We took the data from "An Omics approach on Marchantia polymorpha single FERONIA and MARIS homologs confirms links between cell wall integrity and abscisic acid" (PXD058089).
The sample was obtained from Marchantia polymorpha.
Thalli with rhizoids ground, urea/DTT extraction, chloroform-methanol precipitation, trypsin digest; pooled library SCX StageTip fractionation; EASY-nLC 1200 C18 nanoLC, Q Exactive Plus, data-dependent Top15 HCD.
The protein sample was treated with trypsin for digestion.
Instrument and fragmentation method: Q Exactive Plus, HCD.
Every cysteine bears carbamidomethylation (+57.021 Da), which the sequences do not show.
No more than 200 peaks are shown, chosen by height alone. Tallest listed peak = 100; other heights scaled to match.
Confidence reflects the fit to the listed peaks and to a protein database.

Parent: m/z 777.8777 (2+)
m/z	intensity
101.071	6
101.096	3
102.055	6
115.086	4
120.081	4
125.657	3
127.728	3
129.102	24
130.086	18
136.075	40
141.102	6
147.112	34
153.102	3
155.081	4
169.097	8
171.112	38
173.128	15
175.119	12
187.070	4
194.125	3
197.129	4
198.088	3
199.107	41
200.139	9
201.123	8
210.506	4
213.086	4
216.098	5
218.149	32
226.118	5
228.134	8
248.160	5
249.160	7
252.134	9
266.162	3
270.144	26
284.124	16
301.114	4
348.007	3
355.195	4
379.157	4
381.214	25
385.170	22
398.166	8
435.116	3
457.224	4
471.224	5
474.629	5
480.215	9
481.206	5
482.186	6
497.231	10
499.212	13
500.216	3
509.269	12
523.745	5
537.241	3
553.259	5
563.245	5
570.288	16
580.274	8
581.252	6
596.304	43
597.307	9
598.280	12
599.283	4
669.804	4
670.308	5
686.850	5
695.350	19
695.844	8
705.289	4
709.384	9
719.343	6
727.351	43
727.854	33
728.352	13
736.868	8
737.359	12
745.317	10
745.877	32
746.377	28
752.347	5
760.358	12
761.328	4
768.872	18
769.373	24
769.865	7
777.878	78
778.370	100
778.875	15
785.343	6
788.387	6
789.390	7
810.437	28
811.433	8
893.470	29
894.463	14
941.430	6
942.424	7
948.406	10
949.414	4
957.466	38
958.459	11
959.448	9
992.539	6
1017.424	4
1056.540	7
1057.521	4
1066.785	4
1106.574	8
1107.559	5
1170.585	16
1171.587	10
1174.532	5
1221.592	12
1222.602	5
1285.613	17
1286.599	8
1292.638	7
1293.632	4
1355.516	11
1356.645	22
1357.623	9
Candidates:
1) TPADNVM[+15.9949]TISQYAK 99%
Formula: C66H107N17O24S; Precursor mass error: +0.8 ppm; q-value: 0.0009; Species: Marchantia polymorpha; Precursor neutral mass: 1553.741 Da; Stretches of unproven order: none
Peak identities: y1 = 147.112, y2 = 218.149, y3 = 381.214, y4 = 509.269, y5 = 596.304, y6 = 709.384, y7 = 810.437, y8 = 957.466, y9 = 1056.540, y10 = 1170.585, y11 = 1285.613, y12 = 1356.645, y13 2+ = 727.351, b2 = 199.107, b3 = 270.144, b4 = 385.170, b5 = 499.212, b6 = 598.280, b7 = 745.317, b9 = 959.448, b11 = 1174.532, y1-H2O = 129.102, y1-NH3 = 130.086, y2-H2O = 200.139, y2-NH3 = 201.123, y8-CH4SO = 893.470, y9-CH4SO = 992.539, y10-CH4SO = 1106.574, y12-CH4SO = 1292.638, y12-NH3 2+ = 670.308, y13-CH4SO 2+ = 695.350, b3-H2O = 252.134, b5-H2O = 481.206, b5-NH3 = 482.186, b6-H2O = 580.274, b6-NH3 = 581.252, b9-H2O = 941.430, b9-NH3 = 942.424, a2 = 171.112, a6 = 570.288, p-CH4SO 2+ = 745.877, p-H2O 2+ = 768.872, p-NH3 2+ = 769.373, p 2+ = 777.878, int(PA-CO) = 141.102, int(PA) = 169.097, int(AD) = 187.070, int(SQ-H2O) = 198.088, int(SQ) = 216.098, int(PAD) = 284.124, int(ADN) = 301.114, int(SQY) = 379.157, int(PADN) = 398.166, int(PADNV) = 497.231, imm(Q) = 101.071, imm(Y) = 136.075, b5 isotope = 500.216, y5 isotope = 597.307, b6 isotope = 599.283, y13 2+ isotope = 727.854, y13 2+ 2nd isotope = 728.352, p-CH4SO 2+ isotope = 746.377, y7 isotope = 811.433, y10 isotope = 1171.587, y12-CH4SO isotope = 1293.632